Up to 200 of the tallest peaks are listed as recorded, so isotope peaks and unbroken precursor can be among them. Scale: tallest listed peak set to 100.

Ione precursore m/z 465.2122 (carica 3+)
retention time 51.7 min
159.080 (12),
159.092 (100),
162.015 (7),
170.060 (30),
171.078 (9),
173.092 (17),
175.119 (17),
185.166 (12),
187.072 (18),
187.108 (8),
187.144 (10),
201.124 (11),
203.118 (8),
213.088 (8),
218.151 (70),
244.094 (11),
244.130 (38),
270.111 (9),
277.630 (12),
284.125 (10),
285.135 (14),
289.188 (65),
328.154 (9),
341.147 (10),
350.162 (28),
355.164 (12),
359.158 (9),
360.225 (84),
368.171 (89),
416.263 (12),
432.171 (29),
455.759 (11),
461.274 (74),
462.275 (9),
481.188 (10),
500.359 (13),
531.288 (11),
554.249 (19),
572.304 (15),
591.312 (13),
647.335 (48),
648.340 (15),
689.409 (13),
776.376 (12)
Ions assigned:
imm. W 159.092
internal TA 173.092
internal EG 187.072
y2-NH3 201.124
y2 218.151
internal TAA 244.130
internal FH 285.135
y3 289.188
internal GETA 359.158
y4 360.225
b3-CH4SO 368.171
b3 432.171
y5 461.274
y5 iso1 462.275
b4-CH4SO 554.249
y6-H2O 572.304
y7 647.335
y7 iso1 648.340
y8 776.376
Best match: M[+15.9949]FHWEGETAAAK, secure, 99%
Formula: C62H88N16O19S | Monoisotopic mass: 1392.6132 Da | Precursor mass error: +1.1 ppm | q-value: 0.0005 | Order not shown by the fragments: M1-H3, G6-E7, A11-K12

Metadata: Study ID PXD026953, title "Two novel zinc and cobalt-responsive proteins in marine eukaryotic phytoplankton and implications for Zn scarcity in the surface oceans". Protease used: trypsin. Instrument: Q Exactive.